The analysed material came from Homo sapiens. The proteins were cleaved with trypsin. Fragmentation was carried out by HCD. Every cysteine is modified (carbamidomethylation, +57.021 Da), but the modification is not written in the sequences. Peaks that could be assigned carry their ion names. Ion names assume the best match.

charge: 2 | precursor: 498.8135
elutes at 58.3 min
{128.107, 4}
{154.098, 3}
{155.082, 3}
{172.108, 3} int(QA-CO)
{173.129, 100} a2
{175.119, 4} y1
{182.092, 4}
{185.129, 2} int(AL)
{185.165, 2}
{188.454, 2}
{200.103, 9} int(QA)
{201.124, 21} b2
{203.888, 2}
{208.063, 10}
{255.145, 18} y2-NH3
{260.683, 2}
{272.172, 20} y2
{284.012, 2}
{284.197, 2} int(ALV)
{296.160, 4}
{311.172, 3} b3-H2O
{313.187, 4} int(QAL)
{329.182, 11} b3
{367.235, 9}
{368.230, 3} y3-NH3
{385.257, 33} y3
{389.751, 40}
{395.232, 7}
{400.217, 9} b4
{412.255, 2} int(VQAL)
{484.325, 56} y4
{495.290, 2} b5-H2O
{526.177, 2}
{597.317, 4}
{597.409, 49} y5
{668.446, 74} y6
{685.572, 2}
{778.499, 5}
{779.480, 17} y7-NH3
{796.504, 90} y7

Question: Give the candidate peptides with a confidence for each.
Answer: TVQALVLPR, 99%

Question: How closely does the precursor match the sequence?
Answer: The calculated m/z equals 498.8137; accordingly, the error equals -0.3 ppm.

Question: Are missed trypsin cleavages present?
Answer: No missed sites.